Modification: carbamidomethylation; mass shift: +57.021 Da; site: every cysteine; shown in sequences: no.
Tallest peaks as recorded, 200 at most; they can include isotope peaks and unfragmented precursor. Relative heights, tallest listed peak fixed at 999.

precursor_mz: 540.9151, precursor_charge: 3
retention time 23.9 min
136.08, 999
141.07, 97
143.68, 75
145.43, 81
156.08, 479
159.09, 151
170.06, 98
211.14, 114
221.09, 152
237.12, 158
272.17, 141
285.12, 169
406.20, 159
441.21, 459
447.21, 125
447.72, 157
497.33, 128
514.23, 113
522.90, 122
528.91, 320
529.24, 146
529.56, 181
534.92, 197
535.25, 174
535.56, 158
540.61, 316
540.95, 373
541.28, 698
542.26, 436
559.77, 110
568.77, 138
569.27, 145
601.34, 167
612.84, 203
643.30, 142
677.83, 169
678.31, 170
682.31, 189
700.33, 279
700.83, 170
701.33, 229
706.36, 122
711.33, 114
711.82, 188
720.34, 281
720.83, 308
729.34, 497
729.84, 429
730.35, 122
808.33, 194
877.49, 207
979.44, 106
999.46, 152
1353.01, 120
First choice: YGTYHADLGTTGVQ(+0.98)H
Conf.: 99%
Lower-ranked matches: none in contention
Mods: deamidation on Q14
Error: +1.2 ppm
Cleavages seen: 10 of 14
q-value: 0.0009
Taxon: Ferrimicrobium acidiphilum
Observed mass: 1619.723 Da
Order not fixed by the main ion series: T3-Y4, A6-D7, G12-V13
Peak identities:
* 136.08 = imm. Y
* 729.34 = y14++
* 156.08 = y1
* 441.21 = y4
* 729.84 = y14++ isotope
* 720.83 = y14-NH3++
* 720.34 = y14-H2O++
* 700.33 = y7
* 701.33 = y7 isotope
* 534.92 = parent-H2O+++
* 808.33 = b7
* 682.31 = y7-H2O
* 535.25 = parent-H2O+++ isotope
* 285.12 = y2
* 221.09 = b2
* 999.46 = y10
* 643.30 = y6
* 568.77 = y11++
* 730.35 = y14++ 2nd isotope
* 559.77 = y11-H2O++

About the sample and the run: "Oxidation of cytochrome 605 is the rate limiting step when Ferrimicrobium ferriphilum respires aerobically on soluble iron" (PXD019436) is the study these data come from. The sample analysed here came from Ferrimicrobium acidiphilum DSM 19497. Experimental condition: strain: DSM 19497; material: cells. Proteolysis: trypsin. Recorded with HCD fragmentation (instrument: Orbitrap Fusion).